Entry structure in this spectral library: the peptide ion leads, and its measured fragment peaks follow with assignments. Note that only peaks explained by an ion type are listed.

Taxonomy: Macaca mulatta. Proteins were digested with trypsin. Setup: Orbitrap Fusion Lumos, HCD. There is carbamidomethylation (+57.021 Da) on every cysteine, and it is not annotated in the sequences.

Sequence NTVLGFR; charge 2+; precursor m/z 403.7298
87.055/8 = a1
120.081/11 = imm(F)
158.092/6 = y1-NH3
173.128/12 = internal TV-CO
175.119/19 = y1
183.113/7 = internal TV-H2O
188.103/25 = a2
198.087/14 = b2-H2O
201.124/4 = internal TV
216.098/24 = b2
297.157/6 = b3-H2O
305.160/7 = y2-NH3
322.186/4 = y2
362.184/8 = y3-NH3
379.210/56 = y3
475.268/7 = y4-NH3
492.294/100 = y4
591.363/63 = y5
692.407/8 = y6
ID confidence: 99%

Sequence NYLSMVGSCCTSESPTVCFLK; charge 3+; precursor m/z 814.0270
217.081/8 = internal SE
250.119/67 = a2
278.114/40 = b2
391.198/41 = b3
407.265/11 = y3
432.737/24 = y7(2+)
460.220/18 = b4-H2O
567.298/38 = y4
591.266/21 = b5-H2O
708.342/18 = b6
767.412/19 = y6
864.466/100 = y7
951.503/60 = y8
1080.540/31 = y9
1167.573/51 = y10
1268.619/18 = y11
ID confidence: 99%